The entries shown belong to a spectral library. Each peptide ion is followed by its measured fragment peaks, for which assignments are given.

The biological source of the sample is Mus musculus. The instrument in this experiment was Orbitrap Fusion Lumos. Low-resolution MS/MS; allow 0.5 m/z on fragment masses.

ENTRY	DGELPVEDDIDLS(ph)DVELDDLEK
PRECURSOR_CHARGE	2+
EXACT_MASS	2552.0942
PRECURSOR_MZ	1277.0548
[129.14 14]
[130.12 17]
[145.09 11] "a2"
[147.12 17] "y1"
[169.14 78]
[170.11 10]
[173.04 38] "b2"
[187.11 13]
[197.13 43]
[198.11 10]
[201.14 14]
[211.14 11]
[213.13 11]
[215.11 10]
[226.14 12]
[227.09 12]
[229.12 18]
[240.17 11]
[241.14 9]
[243.14 14]
[245.05 11]
[258.14 23] "y2-H2O"
[259.09 10]
[274.14 16] "a3"
[276.12 19] "y2"
[284.05 21] "b3-H2O"
[302.07 100] "b3"
[303.00 11]
[326.13 35]
[327.23 8]
[342.12 11]
[344.10 28]
[356.08 13]
[360.12 18]
[369.13 12]
[372.26 19]
[373.24 8]
[389.19 20] "y3"
[395.17 9]
[397.20 11] "b4-H2O"
[399.14 14]
[409.29 9]
[413.17 21]
[415.05 11] "b4"
[427.14 16]
[439.16 12]
[441.16 45]
[455.13 12]
[457.14 10]
[459.09 15]
[473.09 18]
[484.16 12] "a5"
[485.23 8]
[494.17 8] "b5-H2O"
[504.24 27] "y4"
[505.21 12] "y4+i"
[510.17 11]
[512.22 23] "b5"
[526.20 13]
[538.17 12]
[554.10 10]
[556.10 69]
[557.13 22]
[572.23 9]
[619.20 32] "y5"
[620.26 12] "y5+i"
[623.17 10]
[625.23 8]
[641.19 24]
[642.20 12]
[651.18 9]
[669.28 22]
[732.31 36] "y6"
[733.36 13] "y6+i"
[740.18 9] "b7"
[754.28 15]
[756.23 14]
[766.24 8]
[784.25 27]
[785.30 13]
[843.32 9] "y7-H2O"
[851.27 10]
[861.31 25] "y7"
[862.34 16] "y7+i"
[869.30 20]
[960.38 22] "y8"
[961.45 13] "y8+i"
[966.38 12]
[984.30 16]
[985.31 10]
[1075.37 11] "y9"
[1081.35 12]
[1144.45 22] "y10-H3PO4"
[1145.39 13] "y10-H3PO4+i"
[1257.54 34] "y11-H3PO4"
[1258.62 22] "y11-H3PO4+i"
[1309.47 8]
[1372.59 26] "y12-H3PO4"
[1373.59 20] "y12-H3PO4+i"
[1374.61 9]
END
Estimated confidence: 0.99